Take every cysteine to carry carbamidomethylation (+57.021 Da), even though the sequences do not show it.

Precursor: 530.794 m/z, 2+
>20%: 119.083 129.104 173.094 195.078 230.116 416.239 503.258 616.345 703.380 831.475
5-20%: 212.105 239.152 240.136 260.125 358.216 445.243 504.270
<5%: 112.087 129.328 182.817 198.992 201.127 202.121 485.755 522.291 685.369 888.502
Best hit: TQKSISRSPG - 99%
Explained intensity: 64%
Bonds covered: 6 of 9
Ions assigned: 112.087 = imm. R-NH3, 173.094 = y2, 201.127 = internal-SI, 202.121 = a2, 212.105 = b2-H2O, 230.116 = b2, 260.125 = y3, 358.216 = b3, 416.239 = y8²⁺, 445.243 = b4, 503.258 = y5, 522.291 = precursor-NH3²⁺, 616.345 = y6, 685.369 = y7-H2O, 703.380 = y7, 831.475 = y8, 888.502 = b8

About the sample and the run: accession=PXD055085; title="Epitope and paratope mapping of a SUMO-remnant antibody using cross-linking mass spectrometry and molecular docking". Material from Oryctolagus sp. 'Rabbit_OD' was analysed. Sample details: material: purified SUMO-remnant antibody; treatment: cross-linked with NQTGG peptide (DSS). Proteins were digested with chymotrypsin.